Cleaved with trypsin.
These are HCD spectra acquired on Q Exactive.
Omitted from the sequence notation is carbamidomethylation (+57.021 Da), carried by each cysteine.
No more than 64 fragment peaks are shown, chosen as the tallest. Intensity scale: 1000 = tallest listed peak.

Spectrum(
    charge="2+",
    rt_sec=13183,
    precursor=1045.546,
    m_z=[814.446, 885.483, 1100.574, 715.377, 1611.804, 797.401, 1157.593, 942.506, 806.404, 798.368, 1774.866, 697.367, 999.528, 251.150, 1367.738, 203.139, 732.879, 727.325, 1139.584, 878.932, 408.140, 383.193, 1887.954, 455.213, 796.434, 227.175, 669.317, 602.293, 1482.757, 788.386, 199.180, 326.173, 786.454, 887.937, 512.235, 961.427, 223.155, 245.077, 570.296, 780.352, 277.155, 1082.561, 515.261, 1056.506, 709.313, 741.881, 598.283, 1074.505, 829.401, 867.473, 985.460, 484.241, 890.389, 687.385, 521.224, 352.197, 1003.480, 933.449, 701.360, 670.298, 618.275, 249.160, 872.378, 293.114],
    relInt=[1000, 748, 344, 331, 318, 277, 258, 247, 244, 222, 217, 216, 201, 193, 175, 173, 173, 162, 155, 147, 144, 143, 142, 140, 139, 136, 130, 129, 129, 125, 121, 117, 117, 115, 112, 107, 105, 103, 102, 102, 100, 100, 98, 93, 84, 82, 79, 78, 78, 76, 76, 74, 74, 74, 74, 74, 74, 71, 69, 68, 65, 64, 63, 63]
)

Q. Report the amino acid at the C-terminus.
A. Alanine, written A.

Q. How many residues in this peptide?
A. It contains 20 residues.

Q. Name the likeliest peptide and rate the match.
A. HITYSLVAGGTGPLDEYLIA (prob. 99%)

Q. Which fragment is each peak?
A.
ion	m/z
int(LI-CO)	199.180
y2	203.139
a2	223.155
int(LI)	227.175
int(DE)	245.077
int(YL-CO)	249.160
b2	251.150
int(YL)	277.155
int(EY)	293.114
int(PLD)	326.173
b3	352.197
int(GPLD)	383.193
int(DEY)	408.140
int(PLDE)	455.213
b4	515.261
int(LDEY)	521.224
b12-H2O 2+	570.296
b5	602.293
int(PLDEY)	618.275
a6	687.385
b6-H2O	697.367
b6	715.377
b15-H2O 2+	732.879
b15 2+	741.881
a7	786.454
b7-H2O	796.434
b16-H2O 2+	797.401
b16 2+	806.404
b7	814.446
b8-H2O	867.473
b17-H2O 2+	878.932
b8	885.483
b17 2+	887.937
b9	942.506
b10	999.528
b11-H2O	1082.561
b11	1100.574
b12-H2O	1139.584
b12	1157.593
b14	1367.738
b15	1482.757
b16	1611.804
b17	1774.866
b18	1887.954

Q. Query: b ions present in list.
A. b2, b3, b4, b5, b6, b7, b8, b9, b10, b11, b12, b14, b15, b16, b17 and b18.

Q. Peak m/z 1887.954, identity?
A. m/z 1887.954: b18, the first 18 residues (HITYSLVAGGTGPLDEYL), charge 1+.

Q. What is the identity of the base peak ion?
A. The identity of the m/z 814.446 peak is b7: the first 7 residues (HITYSLV), charge 1+.